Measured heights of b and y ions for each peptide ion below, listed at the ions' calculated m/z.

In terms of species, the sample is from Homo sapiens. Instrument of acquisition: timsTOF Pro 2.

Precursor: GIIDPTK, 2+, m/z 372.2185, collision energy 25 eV
248.160 21 y2+
345.213 100 y3+
399.224 13 b4+
460.240 19 y4+
573.324 21 y5+

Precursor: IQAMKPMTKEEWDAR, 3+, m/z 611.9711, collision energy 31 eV
246.156 57 y2+
313.187 38 b3+
361.183 69 y3+
444.228 39 b4+
467.225 32 y7++
517.749 24 y8++
547.262 35 y4+
583.269 57 y9++
631.795 55 y10++
644.325 18 b11++
676.305 100 y5+
695.843 52 y11++
737.365 21 b12++
761.363 23 y12++
796.882 35 y13++
805.348 12 y6+
860.911 41 y14++
933.442 18 y7+
1029.558 35 b9+
1034.490 22 y8+
1165.531 22 y9+
1262.583 39 y10+

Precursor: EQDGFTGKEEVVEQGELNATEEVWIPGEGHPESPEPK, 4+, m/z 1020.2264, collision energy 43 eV
489.238 73 y9++
557.293 63 y5+
561.241 45 b10++
610.775 90 b11++
630.796 98 y12++
660.309 39 b12++
678.273 16 b6+
687.338 82 y13++
724.831 44 b13++
881.892 19 b16++
894.434 42 y16++
938.434 16 b17++
977.469 37 y9+
1009.479 100 y18++
1030.974 65 b19++
1044.997 97 y19++
1081.498 37 b20++
1102.019 76 y20++
1121.475 19 b10+
1158.561 44 y21++
1220.543 21 b11+
1260.585 77 y12+
1319.611 16 b12+
1353.114 19 b24++
1373.670 48 y13+
1448.654 40 b13+
1559.749 18 y14+

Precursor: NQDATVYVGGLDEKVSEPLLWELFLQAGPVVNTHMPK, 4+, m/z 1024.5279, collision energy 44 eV
243.109 56 b2+
244.166 50 y2+
358.136 100 b3+
375.206 44 y3+
429.173 44 b4+
511.776 21 y9++
512.265 62 y4+
530.221 29 b5+
540.287 9 y10++
575.805 34 y11++
613.313 22 y5+
639.835 20 y12++
696.377 33 y13++
792.352 31 b7+
826.424 23 y7+
826.453 25 y15++
890.974 21 y16++
891.421 19 b8+
903.431 43 b17++
925.492 9 y8+
1005.464 55 b10+
1008.500 21 b19++
1022.545 36 y9+
1079.567 9 y10+
1145.625 11 y20++
1150.604 39 y11+
1222.603 22 b22++
1253.662 41 y22++
1278.662 10 y12+
1303.196 20 y23++
1352.679 11 b24++
1367.243 21 y24++
1391.746 10 y13+
1409.221 10 b25++
1602.842 10 y29++
1651.899 33 y15+

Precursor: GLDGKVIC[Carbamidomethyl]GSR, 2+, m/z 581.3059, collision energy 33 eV
286.140 9 b3+
319.172 10 y3+
343.161 15 b4+
471.256 22 b5+
479.203 25 y4+
570.325 22 b6+
592.287 86 y5+
683.409 19 b7+
691.356 100 y6+
819.451 38 y7+
876.472 20 y8+
900.461 9 b9+
991.499 30 y9+

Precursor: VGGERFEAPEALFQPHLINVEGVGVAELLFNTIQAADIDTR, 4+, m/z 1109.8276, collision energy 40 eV
276.167 19 y2+
391.194 76 y3+
499.262 5 b5+
504.278 51 y4+
572.275 19 b11++
609.310 11 y11++
619.305 71 y5+
628.817 22 b12++
690.342 100 y6+
739.386 19 y13++
761.379 69 y7+
766.381 13 b14++
775.373 18 b7+
814.907 21 b15++
889.437 64 y8+
895.968 10 y16++
974.013 12 y18++
996.521 4 b18++
1002.521 20 y9+
1053.542 22 b19++
1103.076 19 b20++
1103.569 23 y10+
1167.598 5 b21++
1196.108 25 b22++
1217.612 19 y11+
1245.642 10 b23++
1274.153 9 b24++
1323.687 5 b25++
1359.206 5 b26++
1364.680 14 y12+
1423.727 24 b27++
1477.765 9 y13+
1480.269 21 b28++
1531.754 4 b14+
1536.811 18 b29++
1610.345 5 b30++
1667.367 25 b31++

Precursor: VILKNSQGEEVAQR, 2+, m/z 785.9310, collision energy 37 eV
303.178 63 y2+
326.244 100 b3+
374.215 39 y3+
473.283 82 y4+
568.382 81 b5+
602.326 67 y5+
731.368 23 y6+
783.472 70 b7+
788.390 81 y7+
840.494 56 b8+
916.448 56 y8+
969.536 63 b9+
1003.480 63 y9+
1117.523 40 y10+
1245.618 53 y11+
1358.702 58 y12+

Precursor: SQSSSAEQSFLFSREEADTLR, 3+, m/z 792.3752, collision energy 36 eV
216.098 76 b2+
303.130 36 b3+
389.251 38 y3+
538.770 73 y9++
575.315 25 y5+
612.304 38 y10++
668.846 39 y11++
742.381 12 y12++
849.926 10 y14++
914.447 22 y15++
949.966 35 y16++
993.482 13 y17++
1036.998 78 y18++
1080.514 100 y19++

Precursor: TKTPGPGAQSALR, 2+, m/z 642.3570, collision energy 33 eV
230.150 59 b2+
331.198 41 b3+
359.240 18 y3+
428.250 8 b4+
446.272 9 y4+
574.331 38 y5+
645.368 7 y6+
702.389 8 y7+
799.442 10 y8+
856.464 31 y9+
925.474 8 b10+
953.516 100 y10+
1054.564 15 y11+

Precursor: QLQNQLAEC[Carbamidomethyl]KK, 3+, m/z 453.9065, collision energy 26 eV
370.208 80 b3+
435.238 43 y3+
438.734 64 y7++
559.785 21 y9++
564.281 56 y4+
612.310 100 b5+
635.318 75 y5+
748.402 66 y6+